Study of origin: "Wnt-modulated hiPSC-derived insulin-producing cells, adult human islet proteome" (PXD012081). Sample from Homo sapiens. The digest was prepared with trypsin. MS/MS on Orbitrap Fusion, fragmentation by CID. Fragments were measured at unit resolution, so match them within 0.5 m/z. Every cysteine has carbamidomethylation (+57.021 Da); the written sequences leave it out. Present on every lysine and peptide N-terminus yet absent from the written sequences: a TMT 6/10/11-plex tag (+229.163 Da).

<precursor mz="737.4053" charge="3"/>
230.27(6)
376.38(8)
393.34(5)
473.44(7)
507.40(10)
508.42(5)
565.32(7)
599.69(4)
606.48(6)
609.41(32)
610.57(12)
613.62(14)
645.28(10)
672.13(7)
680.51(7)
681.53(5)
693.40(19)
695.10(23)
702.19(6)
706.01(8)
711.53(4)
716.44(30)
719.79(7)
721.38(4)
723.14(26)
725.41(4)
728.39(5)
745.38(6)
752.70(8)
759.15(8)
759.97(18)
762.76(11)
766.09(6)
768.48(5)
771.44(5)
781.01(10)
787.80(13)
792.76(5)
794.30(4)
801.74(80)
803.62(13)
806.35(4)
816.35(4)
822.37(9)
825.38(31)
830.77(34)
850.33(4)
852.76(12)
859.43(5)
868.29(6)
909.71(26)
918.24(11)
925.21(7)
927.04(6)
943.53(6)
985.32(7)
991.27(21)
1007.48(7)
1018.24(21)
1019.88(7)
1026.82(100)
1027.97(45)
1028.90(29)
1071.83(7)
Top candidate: YTDATSKYESVMK
Conf.: 0.99
Theoretical neutral mass: 2209.1909 Da; Intensity explained: 33%; Bonds covered: 10 of 12; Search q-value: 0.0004; Protein: DnaJ homolog subfamily C member 3 (DNAJC3, Q13217); Position in protein: 284-296; Taxon: Homo sapiens; Residues whose order the peaks leave open: T2-D3, T5-S6
Marked peaks:
mz,ion
376.38,y_1
507.40,y_2
606.48,y_3
693.40,y_4
822.37,y_5
672.13,y_7^2
766.09,y_9^2
801.74,y_10^2
909.71,y_12^2
393.34,b_1
609.41,b_3
680.51,b_4
613.62,b_7^2
695.10,b_8^2
852.76,b_11^2
918.24,b_12^2
508.42,y_2 isotope
610.57,b_3 isotope